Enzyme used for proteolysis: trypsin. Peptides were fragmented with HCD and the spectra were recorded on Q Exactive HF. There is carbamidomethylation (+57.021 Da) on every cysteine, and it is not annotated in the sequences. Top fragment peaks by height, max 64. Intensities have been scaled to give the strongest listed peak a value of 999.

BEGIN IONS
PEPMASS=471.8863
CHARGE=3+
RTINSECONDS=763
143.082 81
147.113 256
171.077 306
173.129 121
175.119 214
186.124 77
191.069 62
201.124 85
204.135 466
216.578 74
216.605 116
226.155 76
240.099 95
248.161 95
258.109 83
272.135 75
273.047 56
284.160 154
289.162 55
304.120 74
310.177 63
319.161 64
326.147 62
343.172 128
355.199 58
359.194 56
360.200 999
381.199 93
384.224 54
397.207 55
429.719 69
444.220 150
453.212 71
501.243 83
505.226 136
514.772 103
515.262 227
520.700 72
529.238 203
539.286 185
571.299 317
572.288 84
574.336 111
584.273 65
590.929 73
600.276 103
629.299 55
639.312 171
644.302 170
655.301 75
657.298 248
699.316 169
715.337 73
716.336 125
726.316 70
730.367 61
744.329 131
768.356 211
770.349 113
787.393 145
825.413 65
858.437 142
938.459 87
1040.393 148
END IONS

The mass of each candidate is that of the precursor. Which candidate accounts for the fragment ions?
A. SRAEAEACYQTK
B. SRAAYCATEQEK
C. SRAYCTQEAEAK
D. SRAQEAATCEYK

It's A: SRAEAEACYQTK. Matched b and y ions by option: 9 for A, 1 for B, 1 for C and 3 for D.

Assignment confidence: firm, 99%
Fragment matches: 147.113 y1, 248.161 y2, 359.194 y3-NH3, 444.220 b4, 515.262 b5, 539.286 y4, 644.302 b6, 655.301 y11-NH3²⁺, 699.316 y5, 715.337 b7, 770.349 y6